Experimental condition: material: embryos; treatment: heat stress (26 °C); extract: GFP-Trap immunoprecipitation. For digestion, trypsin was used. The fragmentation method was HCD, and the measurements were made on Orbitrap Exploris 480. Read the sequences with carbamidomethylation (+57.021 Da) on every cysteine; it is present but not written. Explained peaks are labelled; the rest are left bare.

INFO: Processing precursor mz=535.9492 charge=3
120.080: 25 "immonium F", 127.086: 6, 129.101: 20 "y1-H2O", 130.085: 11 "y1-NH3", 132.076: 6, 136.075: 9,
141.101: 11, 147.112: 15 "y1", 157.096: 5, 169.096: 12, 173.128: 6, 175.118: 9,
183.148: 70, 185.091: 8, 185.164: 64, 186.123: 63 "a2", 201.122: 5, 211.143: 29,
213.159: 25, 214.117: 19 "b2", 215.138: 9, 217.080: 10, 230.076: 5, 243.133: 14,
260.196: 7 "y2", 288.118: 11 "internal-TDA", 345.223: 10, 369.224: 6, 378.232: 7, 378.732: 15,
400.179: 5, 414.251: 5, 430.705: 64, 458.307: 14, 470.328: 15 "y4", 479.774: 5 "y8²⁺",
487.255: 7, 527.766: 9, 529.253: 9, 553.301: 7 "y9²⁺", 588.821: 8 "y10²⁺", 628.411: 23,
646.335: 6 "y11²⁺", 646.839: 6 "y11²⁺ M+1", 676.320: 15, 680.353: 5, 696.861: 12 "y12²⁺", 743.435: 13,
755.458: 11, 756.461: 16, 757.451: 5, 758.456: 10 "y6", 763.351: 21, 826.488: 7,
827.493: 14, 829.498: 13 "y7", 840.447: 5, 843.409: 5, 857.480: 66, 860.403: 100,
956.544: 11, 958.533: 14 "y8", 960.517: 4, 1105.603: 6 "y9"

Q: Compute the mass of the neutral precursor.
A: 1604.826 Da; that is (m/z − 1.00728) times 3.

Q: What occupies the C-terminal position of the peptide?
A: K, that is, lysine.

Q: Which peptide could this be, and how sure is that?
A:
1. NVTDAFEACKPLLK [99%]

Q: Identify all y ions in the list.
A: y1, y2, y4, y6, y7, y8, y9, y10, y11 and y12.